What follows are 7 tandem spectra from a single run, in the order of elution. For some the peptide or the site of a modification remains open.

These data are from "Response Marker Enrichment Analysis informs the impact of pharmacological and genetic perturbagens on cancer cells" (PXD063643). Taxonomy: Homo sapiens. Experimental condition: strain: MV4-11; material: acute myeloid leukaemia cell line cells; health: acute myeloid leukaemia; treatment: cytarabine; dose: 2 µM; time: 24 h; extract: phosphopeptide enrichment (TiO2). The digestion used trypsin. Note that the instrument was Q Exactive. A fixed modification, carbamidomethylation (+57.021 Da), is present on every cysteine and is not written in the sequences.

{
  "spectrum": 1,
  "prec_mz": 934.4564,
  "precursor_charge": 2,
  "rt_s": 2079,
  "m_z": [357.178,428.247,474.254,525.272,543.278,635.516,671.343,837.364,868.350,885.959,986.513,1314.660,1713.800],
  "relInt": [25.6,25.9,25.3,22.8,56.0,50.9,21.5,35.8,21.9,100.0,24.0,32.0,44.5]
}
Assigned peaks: 357.178 = b3, 428.247 = internal-VSQL, 474.254 = y4, 525.272 = b5-H2O, 543.278 = b5, 671.343 = b6, 986.513 = y9-H3PO4
Leading candidate: LENVSQLSLDKS(ph)PTEK 0.70; else LENVSQLS(ph)LDKSPTEK 0.15
The doubt is over which residue is modified.
Protein: Poly(ADP-ribose) glycohydrolase (PARG, Q86W56) | Observed mass: 1866.898 Da

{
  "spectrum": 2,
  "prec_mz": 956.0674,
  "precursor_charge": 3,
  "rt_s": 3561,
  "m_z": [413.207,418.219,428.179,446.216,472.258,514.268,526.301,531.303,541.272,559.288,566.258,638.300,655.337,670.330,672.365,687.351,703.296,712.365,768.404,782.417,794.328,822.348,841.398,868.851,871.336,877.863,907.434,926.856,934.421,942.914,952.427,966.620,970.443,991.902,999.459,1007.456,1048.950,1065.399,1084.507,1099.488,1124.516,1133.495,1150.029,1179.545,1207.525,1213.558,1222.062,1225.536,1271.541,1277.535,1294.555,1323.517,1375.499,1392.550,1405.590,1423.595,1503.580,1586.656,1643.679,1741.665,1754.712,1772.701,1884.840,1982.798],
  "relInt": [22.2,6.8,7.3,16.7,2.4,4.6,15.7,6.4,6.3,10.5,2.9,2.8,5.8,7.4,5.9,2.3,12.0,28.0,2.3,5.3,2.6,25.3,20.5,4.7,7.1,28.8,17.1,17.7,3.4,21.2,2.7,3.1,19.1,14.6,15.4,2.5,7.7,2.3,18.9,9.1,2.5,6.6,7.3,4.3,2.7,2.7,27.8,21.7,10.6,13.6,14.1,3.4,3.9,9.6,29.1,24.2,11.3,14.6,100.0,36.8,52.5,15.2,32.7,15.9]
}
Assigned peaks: 413.207 = y3, 526.301 = y4, 655.337 = y5, 712.365 = y6, 768.404 = b8-H2O, 841.398 = y7, 871.336 = y15-H3PO4^2, 952.427 = y8-H2O, 970.443 = y8, 991.902 = y17-H3PO4^2, 1099.488 = y9, 1133.495 = y20-H3PO4^2, 1225.536 = y11-H3PO4, 1323.517 = y11, 1392.550 = y12-H3PO4, 1741.665 = y15-H3PO4, 1982.798 = y17-H3PO4
Leading candidate: VQSGMGLILQGYES(ph)GS(ph)EEEGEIHEK 0.65; else VQSGMGLILQGY(ph)ESGS(ph)EEEGEIHEK 0.30; else VQSGMGLILQGY(ph)ES(ph)GSEEEGEIHEK 0.05
The doubt is over which residue is modified.
Protein: Serine/threonine-protein kinase PRP4 homolog (PRP4K, Q13523) | Observed mass: 2865.180 Da

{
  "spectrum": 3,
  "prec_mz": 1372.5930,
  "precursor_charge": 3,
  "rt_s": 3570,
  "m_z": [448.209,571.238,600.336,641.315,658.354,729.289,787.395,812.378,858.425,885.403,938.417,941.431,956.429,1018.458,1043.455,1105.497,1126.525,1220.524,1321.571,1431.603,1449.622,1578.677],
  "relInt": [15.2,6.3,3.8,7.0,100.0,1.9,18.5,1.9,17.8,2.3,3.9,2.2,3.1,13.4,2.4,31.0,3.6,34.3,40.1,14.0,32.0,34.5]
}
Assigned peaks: 448.209 = y4, 571.238 = internal-PSQEE, 641.315 = y6-NH3, 658.354 = y6, 787.395 = y7, 858.425 = y8, 885.403 = b8, 938.417 = b9-H2O, 956.429 = b9, 1018.458 = y9, 1105.497 = y10, 1126.525 = b11, 1220.524 = y11, 1321.571 = y12, 1431.603 = y13-H2O, 1449.622 = y13, 1578.677 = y14
Leading candidate: NLSPSQEEAGLEDGVSGEIS(ph)DTELEQTDSCAEPLSEGR 0.35; else NLSPSQEEAGLEDGVS(ph)GEISDTELEQTDSCAEPLSEGR 0.30; else NLSPSQEEAGLEDGVSGEISDT(ph)ELEQTDSCAEPLSEGR 0.20
The doubt is over which residue is modified.
Protein: Poly(A)-specific ribonuclease PARN (PARN, O95453) | Observed mass: 4114.757 Da

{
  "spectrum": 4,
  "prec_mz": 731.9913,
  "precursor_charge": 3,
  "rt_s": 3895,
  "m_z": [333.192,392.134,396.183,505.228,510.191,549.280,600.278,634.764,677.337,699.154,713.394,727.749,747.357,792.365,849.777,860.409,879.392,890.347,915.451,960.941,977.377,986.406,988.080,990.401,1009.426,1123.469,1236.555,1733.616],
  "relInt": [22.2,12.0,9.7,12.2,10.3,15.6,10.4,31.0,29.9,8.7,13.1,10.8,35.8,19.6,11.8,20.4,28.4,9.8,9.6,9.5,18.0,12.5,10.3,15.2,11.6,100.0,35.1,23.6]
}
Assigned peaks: 333.192 = y3, 505.228 = internal-DEFI, 549.280 = y5-H3PO4, 600.278 = b5, 677.337 = y6-H3PO4, 747.357 = b6, 792.365 = y7-H3PO4, 879.392 = y8-H3PO4, 890.347 = y7, 977.377 = y8, 1123.469 = y10-H3PO4, 1236.555 = y11-H3PO4
Leading candidate: LIEDEFIIDESDQS(ph)FASR 0.85; else LIEDEFIIDESDQSFAS(ph)R 0.15
The doubt is over which residue is modified.
Theoretical neutral mass: 2192.9515 Da | Matched intensity: 60% | Cleavages seen: 5 of 17 | Protein: Centromere protein C (CENPC, Q03188) | Observed mass: 2192.952 Da

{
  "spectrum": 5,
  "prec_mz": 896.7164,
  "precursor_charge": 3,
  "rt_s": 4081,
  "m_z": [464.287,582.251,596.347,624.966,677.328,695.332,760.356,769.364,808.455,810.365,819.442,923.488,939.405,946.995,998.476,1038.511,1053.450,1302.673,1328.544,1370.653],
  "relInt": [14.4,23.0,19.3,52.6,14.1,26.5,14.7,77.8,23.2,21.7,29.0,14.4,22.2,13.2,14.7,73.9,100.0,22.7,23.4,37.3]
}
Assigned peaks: 464.287 = y4, 582.251 = b5, 677.328 = b6-H2O, 695.332 = b6, 769.364 = y15-H3PO4^2, 808.455 = y8, 810.365 = b7, 923.488 = y9, 939.405 = b8, 1038.511 = y10, 1053.450 = b9
Leading candidate: SHELDIDENPAS(ph)DFDDSGSLLGFK 0.90
Theoretical neutral mass: 2687.1276 Da | Matched intensity: 64% | Cleavages seen: 9 of 23 | Protein: Trimethylguanosine synthase (TGS1, Q96RS0) | Observed mass: 2687.127 Da

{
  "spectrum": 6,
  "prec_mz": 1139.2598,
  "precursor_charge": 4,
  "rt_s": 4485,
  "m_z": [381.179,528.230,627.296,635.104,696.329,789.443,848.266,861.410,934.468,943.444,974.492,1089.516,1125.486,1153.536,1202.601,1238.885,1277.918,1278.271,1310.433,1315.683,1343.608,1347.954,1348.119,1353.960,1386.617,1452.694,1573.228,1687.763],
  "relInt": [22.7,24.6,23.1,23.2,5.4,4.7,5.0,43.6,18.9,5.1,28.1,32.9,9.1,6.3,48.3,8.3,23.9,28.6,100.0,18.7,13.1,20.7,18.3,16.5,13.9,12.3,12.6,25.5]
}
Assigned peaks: 381.179 = b4-H2O, 528.230 = b5, 627.296 = b6, 861.410 = y7, 974.492 = y8, 1089.516 = y9, 1202.601 = y10, 1315.683 = y11
Leading candidate: DPSVEVTQDLIDES(ph)EEERFEEMPETSHLIDLPTCELNK 0.20; else DPSVEVTQDLIDESEEERFEEMPETS(ph)HLIDLPTCELNK 0.15; else DPSVEVTQDLIDESEEERFEEMPET(ph)SHLIDLPTCELNK 0.15; else DPSVEVT(ph)QDLIDESEEERFEEMPETSHLIDLPTCELNK 0.05
The doubt is over which residue is modified.
Observed mass: 4553.010 Da

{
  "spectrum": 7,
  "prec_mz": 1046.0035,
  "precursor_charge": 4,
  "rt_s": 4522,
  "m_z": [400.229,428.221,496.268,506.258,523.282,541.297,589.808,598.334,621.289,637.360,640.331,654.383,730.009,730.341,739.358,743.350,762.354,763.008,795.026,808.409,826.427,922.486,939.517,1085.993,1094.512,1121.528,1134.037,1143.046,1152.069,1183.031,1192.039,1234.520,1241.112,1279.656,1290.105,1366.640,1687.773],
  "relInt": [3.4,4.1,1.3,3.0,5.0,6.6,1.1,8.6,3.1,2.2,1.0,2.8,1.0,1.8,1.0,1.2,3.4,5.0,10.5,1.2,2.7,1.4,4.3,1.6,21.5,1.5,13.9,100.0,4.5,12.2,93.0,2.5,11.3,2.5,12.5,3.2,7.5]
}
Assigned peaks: 400.229 = y3, 428.221 = b4, 506.258 = internal-PPPVD, 523.282 = b5-H2O, 541.297 = b5, 598.334 = y5, 621.289 = internal-PPPVDD, 637.360 = b6-NH3, 654.383 = b6, 795.026 = y21^3, 808.409 = b8-H2O, 826.427 = b8, 922.486 = b9-NH3, 939.517 = b9, 1085.993 = y19-H2O^2, 1094.512 = y20-H3PO4^2, 1143.046 = y21-H3PO4^2, 1183.031 = y21-H2O^2, 1192.039 = y21^2, 1234.520 = y11, 1241.112 = y23-H3PO4^2, 1290.105 = y23^2
Leading candidate: EALNIIGDISTSTVSTPVPPPVDDTWLQSASSHS(ph)PTPQR 0.50; else EALNIIGDISTSTVSTPVPPPVDDTWLQSASS(ph)HSPTPQR 0.15; else EALNIIGDISTSTVSTPVPPPVDDTWLQSAS(ph)SHSPTPQR 0.10; else EALNIIGDISTSTVSTPVPPPVDDTWLQS(ph)ASSHSPTPQR 0.10
The doubt is over which residue is modified.
Protein: Dynamin-2 (DNM2, P50570) | Observed mass: 4179.985 Da